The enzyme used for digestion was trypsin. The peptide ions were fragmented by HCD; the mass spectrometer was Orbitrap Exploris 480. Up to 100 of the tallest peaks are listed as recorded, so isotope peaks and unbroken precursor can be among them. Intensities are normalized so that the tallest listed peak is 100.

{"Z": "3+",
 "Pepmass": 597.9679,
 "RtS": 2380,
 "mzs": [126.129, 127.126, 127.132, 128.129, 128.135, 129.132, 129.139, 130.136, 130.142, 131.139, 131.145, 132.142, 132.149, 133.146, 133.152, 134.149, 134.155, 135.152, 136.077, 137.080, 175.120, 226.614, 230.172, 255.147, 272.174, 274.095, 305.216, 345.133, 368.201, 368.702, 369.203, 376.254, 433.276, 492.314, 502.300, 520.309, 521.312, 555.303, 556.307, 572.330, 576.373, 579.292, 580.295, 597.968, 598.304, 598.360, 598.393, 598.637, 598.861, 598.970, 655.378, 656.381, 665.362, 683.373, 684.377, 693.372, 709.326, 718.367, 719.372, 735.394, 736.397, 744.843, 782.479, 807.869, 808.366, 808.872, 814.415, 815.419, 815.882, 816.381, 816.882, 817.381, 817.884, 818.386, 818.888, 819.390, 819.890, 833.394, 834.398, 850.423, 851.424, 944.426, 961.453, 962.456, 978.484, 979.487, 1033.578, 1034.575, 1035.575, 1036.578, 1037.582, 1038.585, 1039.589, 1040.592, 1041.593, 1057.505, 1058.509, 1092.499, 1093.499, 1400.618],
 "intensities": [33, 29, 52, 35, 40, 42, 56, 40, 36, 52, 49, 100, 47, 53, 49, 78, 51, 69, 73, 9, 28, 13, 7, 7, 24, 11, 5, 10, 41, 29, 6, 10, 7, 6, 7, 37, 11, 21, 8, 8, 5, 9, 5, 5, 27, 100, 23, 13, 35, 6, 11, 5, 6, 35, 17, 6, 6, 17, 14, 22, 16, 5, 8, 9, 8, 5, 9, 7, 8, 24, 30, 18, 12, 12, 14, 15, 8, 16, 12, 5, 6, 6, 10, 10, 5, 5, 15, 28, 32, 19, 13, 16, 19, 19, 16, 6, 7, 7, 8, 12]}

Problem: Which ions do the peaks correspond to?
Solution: 126.129 [reporter ion]; 127.126 [reporter ion]; 127.132 [reporter ion]; 128.129 [reporter ion]; 128.135 [reporter ion]; 129.132 [reporter ion]; 129.139 [reporter ion]; 130.136 [reporter ion]; 130.142 [reporter ion]; 131.139 [reporter ion]; 131.145 [reporter ion]; 132.142 [reporter ion]; 132.149 [reporter ion]; 133.146 [reporter ion]; 133.152 [reporter ion]; 134.149 [reporter ion]; 134.155 [reporter ion]; 135.152 [reporter ion]; 136.077 [immonium Y]; 137.080 [immonium Y iso1]; 175.120 [y1+]; 255.147 [y2-NH3+]; 272.174 [y2+]; 305.216 [intact tag]; 368.201 [y6++]; 368.702 [y6++ iso1]; 369.203 [y6++ iso2]; 376.254 [b1+]; 433.276 [b2+]; 492.314 [a3+]; 502.300 [b3-H2O+]; 520.309 [b3+]; 521.312 [b3+ iso1]; 555.303 [y5-NH3+]; 556.307 [y5-NH3+ iso1]; 572.330 [y5+]; 597.968 [precursor+++]; 655.378 [a4+]; 656.381 [a4+ iso1]; 665.362 [b4-H2O+]; 683.373 [b4+]; 684.377 [b4+ iso1]; 718.367 [y6-NH3+]; 719.372 [y6-NH3+ iso1]; 735.394 [y6+]; 736.397 [y6+ iso1]; 814.415 [b5+]; 815.419 [b5+ iso1]; 833.394 [y7-NH3+]; 834.398 [y7-NH3+ iso1]; 850.423 [y7+]; 851.424 [y7+ iso1]; 961.453 [y8-NH3+]; 962.456 [y8-NH3+ iso1]; 978.484 [y8+]; 979.487 [y8+ iso1]; 1057.505 [b7+]; 1058.509 [b7+ iso1]; 1092.499 [y9-NH3+]; 1093.499 [y9-NH3+ iso1]

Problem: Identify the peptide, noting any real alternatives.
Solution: (tmtpro)-AGSYMQDYGSRPR
Posterior probability: 99%